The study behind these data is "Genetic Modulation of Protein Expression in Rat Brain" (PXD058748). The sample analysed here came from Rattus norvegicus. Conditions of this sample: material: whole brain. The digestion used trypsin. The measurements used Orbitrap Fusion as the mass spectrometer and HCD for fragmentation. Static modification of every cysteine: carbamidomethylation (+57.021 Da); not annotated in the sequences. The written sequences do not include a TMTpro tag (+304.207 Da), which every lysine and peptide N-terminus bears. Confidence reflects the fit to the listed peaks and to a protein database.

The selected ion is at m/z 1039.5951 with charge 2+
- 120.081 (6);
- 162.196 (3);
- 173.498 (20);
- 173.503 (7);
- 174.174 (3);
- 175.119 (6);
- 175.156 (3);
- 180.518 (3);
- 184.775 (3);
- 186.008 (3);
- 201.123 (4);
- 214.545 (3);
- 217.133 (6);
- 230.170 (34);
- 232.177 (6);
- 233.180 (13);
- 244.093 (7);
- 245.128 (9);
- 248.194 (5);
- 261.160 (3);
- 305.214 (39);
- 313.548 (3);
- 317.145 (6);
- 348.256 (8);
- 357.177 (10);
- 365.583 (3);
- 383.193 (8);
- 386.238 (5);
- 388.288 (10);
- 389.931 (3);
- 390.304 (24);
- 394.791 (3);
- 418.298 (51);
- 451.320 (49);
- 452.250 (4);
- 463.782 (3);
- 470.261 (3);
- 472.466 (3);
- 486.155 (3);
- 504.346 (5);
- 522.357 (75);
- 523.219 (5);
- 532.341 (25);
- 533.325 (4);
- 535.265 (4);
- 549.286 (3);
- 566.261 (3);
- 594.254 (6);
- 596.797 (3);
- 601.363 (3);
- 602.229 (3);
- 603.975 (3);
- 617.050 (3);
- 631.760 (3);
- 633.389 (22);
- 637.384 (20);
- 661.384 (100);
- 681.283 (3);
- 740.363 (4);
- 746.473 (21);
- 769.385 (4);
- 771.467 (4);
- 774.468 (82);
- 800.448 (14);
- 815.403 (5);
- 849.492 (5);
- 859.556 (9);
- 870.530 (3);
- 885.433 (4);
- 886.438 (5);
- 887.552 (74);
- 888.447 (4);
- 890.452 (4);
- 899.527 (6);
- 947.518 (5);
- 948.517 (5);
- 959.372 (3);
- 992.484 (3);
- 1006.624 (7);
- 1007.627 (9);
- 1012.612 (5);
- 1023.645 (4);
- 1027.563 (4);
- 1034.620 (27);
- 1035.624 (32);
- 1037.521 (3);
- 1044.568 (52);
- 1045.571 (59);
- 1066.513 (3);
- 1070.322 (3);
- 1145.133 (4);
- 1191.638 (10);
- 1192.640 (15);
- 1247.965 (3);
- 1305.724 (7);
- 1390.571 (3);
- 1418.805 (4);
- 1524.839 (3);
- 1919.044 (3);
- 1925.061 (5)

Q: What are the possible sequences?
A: LNEILFPFYDAK (99%)

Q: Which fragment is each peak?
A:
- 120.081: imm(F)
- 217.133: internal FP-CO
- 244.093: internal NE
- 245.128: internal FP
- 261.160: internal LF
- 305.214: intact tag
- 357.177: internal NEI
- 390.304: a1
- 418.298: b1
- 451.320: y1
- 470.261: internal NEIL
- 504.346: a2
- 522.357: y2
- 523.219: internal PFYD
- 532.341: b2
- 594.254: internal PFYDA
- 633.389: a3
- 637.384: y3
- 661.384: b3
- 746.473: a4
- 774.468: b4
- 800.448: y4
- 859.556: a5
- 870.530: b5-NH3
- 887.552: b5
- 947.518: y5
- 948.517: y5+i
- 1006.624: a6
- 1034.620: b6
- 1035.624: b6+i
- 1044.568: y6
- 1045.571: y6+i
- 1191.638: y7

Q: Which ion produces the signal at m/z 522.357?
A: The peak at m/z 522.357 comes from y2, that is, the last 2 residues (AK), charge 1+.

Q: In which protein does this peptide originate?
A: 1-phosphatidylinositol 4,5-bisphosphate phosphodiesterase beta-4 (Plcb4, Q9QW07), residues 255 to 266; number of other genes with the same peptide: 1.

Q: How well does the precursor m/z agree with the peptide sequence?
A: Error +0.5 ppm vs. calculated m/z 1039.5945.

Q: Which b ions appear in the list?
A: b1, b2, b3, b4, b5 and b6.